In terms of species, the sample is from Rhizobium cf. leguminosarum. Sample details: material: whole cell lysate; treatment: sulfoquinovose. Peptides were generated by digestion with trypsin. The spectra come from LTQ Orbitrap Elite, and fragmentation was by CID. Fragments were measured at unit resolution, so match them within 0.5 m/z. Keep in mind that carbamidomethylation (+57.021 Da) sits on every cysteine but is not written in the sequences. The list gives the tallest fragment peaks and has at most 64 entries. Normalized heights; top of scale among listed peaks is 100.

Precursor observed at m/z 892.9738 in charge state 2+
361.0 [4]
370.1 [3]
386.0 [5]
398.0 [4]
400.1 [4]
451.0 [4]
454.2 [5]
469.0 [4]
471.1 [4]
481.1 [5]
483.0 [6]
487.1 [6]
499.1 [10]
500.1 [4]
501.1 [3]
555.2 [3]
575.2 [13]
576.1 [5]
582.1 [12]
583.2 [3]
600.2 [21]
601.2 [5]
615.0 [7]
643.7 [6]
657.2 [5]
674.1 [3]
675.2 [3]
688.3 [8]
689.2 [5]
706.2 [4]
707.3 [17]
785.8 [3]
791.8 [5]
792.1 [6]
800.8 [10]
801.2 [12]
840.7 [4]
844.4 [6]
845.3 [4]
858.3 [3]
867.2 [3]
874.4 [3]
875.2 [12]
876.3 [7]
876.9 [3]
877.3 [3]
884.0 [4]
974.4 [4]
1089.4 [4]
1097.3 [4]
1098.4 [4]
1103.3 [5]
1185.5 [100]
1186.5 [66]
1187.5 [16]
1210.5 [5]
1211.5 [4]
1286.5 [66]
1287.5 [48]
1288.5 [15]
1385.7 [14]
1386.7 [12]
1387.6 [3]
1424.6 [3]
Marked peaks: 361.0 (y3) | 400.1 (b5) | 471.1 (a6) | 481.1 (b6-H2O) | 499.1 (b6) | 500.1 (b6 isotope) | 575.2 (y5) | 576.1 (y5 isotope) | 582.1 (b7-H2O) | 600.2 (b7) | 601.2 (b7 isotope) | 643.7 (y12^2+) | 688.3 (y6) | 801.2 (y16^2+) | 844.4 (y8) | 845.3 (y8 isotope) | 884.0 (precursor-H2O^2+) | 1097.3 (b12) | 1185.5 (y11) | 1186.5 (y11 isotope) | 1210.5 (b13) | 1211.5 (b13 isotope) | 1286.5 (y12) | 1287.5 (y12 isotope) | 1385.7 (y13) | 1386.7 (y13 isotope) | 1424.6 (b15)
Potential peptides:
  AISGAVTPDEGVITLEGR - 0.99
Mods: none; Calculated monoisotopic mass: 1783.9316 Da; Mass error: +0.8 ppm; Bond coverage: 8 of 17; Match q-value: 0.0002; Stretches of unproven order: A1-I2, S3-A5, P8-E10, G11-V12, T14-L15, E16-R18